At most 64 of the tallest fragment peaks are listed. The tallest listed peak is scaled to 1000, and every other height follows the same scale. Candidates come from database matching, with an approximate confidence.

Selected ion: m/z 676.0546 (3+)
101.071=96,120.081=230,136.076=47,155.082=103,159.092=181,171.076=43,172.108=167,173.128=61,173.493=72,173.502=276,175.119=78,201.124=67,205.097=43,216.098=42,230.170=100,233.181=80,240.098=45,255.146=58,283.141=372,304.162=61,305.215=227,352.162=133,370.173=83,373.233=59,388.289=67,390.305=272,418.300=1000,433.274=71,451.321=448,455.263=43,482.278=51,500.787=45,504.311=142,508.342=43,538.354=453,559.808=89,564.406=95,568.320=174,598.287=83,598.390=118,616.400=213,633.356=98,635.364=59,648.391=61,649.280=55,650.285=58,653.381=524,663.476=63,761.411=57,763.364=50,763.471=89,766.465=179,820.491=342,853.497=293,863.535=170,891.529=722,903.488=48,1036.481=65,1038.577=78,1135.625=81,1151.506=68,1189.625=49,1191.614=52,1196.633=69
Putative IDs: {"[TMTpro]-LPTFGAPGQSLDSK[TMTpro]": "99%"}
Modifications: a TMTpro tag on the N-terminus and a TMTpro tag on K14 | Mass error: +1.4 ppm | Backbone bonds with an ion: 11 of 13 | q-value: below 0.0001 | Observed mass: 2025.142 Da
Assignments: 101.071 imm. Q, 120.081 imm. F, 155.082 internal PG, 173.128 internal SL-CO, 201.124 internal SL, 205.097 internal FG, 216.098 internal QS, 283.141 internal PGQ, 305.215 tag ion, 370.173 internal PGQS, 390.305 a1, 418.300 b1, 451.321 y1, 482.278 y6-H2O++, 538.354 y2, 559.808 y8-NH3++, 568.320 y8++, 598.287 internal PGQSLD, 598.390 b3-H2O, 616.400 b3, 653.381 y3, 763.471 b4, 766.465 y4, 820.491 b5, 853.497 y5, 863.535 a6, 891.529 b6, 1038.577 y7, 1135.625 y8

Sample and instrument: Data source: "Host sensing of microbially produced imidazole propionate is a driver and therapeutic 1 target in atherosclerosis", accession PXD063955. The sample under study is from Mus musculus. The digest was prepared with trypsin. The fragmentation method was HCD, and the measurements were made on Orbitrap Fusion.